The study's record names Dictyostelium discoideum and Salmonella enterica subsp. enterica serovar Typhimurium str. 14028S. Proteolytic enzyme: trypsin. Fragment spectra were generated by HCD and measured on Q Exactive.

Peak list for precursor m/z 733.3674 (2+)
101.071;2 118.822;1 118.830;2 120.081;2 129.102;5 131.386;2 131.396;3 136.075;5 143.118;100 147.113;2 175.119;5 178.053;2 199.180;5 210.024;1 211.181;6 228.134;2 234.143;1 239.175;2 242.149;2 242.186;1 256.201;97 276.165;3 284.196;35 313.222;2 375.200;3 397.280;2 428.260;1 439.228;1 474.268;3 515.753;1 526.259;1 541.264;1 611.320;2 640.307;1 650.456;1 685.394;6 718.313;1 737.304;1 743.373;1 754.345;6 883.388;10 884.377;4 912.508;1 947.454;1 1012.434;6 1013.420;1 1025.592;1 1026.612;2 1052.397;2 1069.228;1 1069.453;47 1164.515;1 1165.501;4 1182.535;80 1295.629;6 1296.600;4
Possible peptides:
- [+57.0215]-IIIGEENNSYTR - 80%
Matched peaks:
  143.118 a1
  256.201 a2
  1182.535 y10
  1069.453 y9
  284.196 b2
  883.388 y7
  754.345 y6
  1295.629 y11
  1012.434 y8
  136.075 immonium Y
  175.119 y1
  1165.501 y10-NH3
  276.165 y2
  397.280 b3
  1164.515 y10-H2O
  526.259 y4
  439.228 y3
  640.307 y5